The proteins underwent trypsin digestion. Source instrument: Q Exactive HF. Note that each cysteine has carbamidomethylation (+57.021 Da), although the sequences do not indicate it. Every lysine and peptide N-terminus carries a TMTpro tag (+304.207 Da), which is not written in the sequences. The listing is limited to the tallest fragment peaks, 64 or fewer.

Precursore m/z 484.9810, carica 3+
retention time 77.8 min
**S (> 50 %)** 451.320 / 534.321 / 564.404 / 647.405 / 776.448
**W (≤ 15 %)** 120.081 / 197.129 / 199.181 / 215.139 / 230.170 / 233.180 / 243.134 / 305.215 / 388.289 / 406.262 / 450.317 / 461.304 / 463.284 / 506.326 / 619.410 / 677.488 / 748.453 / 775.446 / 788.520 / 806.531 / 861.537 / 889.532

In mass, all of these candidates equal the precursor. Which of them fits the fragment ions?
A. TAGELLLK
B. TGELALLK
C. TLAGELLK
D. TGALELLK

Option D. Count the b and y ions that match: 7 for A, 7 for B, 8 for C and 10 for D.

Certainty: 99%
Peak identities: internal LE-CO = 215.139; internal LE = 243.134; tag ion = 305.215; b1 = 406.262; y1 = 451.320; b2 = 463.284; a3 = 506.326; b3 = 534.321; y2 = 564.404; a4 = 619.410; b4 = 647.405; y3 = 677.488; a5 = 748.453; b5 = 776.448; y4-H2O = 788.520; y4 = 806.531; a6 = 861.537; b6 = 889.532